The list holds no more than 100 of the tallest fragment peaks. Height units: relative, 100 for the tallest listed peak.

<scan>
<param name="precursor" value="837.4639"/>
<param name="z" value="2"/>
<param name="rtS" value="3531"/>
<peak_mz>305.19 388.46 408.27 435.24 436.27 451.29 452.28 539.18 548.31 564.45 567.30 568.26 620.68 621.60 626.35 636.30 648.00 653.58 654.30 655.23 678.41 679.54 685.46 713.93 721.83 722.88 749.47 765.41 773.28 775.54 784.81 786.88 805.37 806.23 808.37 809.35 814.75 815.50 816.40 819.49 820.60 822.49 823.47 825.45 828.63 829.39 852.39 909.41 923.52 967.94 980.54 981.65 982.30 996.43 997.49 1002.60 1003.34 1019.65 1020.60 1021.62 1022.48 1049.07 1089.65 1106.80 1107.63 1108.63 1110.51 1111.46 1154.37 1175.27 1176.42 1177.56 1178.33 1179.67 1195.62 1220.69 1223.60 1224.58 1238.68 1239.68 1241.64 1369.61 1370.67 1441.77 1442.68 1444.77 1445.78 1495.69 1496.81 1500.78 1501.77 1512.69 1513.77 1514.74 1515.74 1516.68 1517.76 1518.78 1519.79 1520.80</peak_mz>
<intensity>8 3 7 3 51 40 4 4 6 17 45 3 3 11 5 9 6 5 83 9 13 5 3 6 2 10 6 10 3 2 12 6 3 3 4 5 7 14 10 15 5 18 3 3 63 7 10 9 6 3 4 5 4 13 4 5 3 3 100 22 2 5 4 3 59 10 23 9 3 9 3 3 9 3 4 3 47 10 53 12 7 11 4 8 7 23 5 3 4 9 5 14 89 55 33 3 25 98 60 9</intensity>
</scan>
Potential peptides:
1. (+304.21)-MMSPTGSNLK(+304.21): very strong, 99%
Modified residues: a TMTpro tag on the N-terminus and a TMTpro tag on K10
Theoretical neutral mass: 1672.9137 Da
Mass error: -0.3 ppm
Bonds covered: 9 of 9
Neutral mass: 1672.913 Da
Peak identities:
ion	m/z
a1	408.27
b1	436.27
y1	451.29
y1 M+1	452.28
y2	564.45
b2	567.30
b2 M+1	568.26
a3	626.35
b3-H2O	636.30
b3	654.30
b3 M+1	655.23
y3	678.41
y3 M+1	679.54
y4	765.41
y5-NH3	805.37
y5	822.49
y5 M+1	823.47
p-H2O 2+	828.63
b5	852.39
b6	909.41
y6	923.52
b7	996.43
b7 M+1	997.49
y7-H2O	1002.60
y7	1020.60
y7 M+1	1021.62
y8-H2O	1089.65
y8	1107.63
y8 M+1	1108.63
b8	1110.51
b8 M+1	1111.46
a9	1195.62
y9-H2O	1220.69
b9	1223.60
b9 M+1	1224.58
y9	1238.68
y9 M+1	1239.68

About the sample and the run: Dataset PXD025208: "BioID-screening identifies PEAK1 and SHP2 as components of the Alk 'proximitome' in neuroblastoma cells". Biological source: Homo sapiens. Conditions of this sample: strain: neuroblastoma cell line expressing inducible ALK-BirA*; material: cells; extract: streptavidin pull-down of biotinylated proteins. Protein digestion was performed with trypsin. MS/MS on Orbitrap Fusion Lumos, fragmentation by CID. The fragment scans are low resolution (about ±0.5 m/z).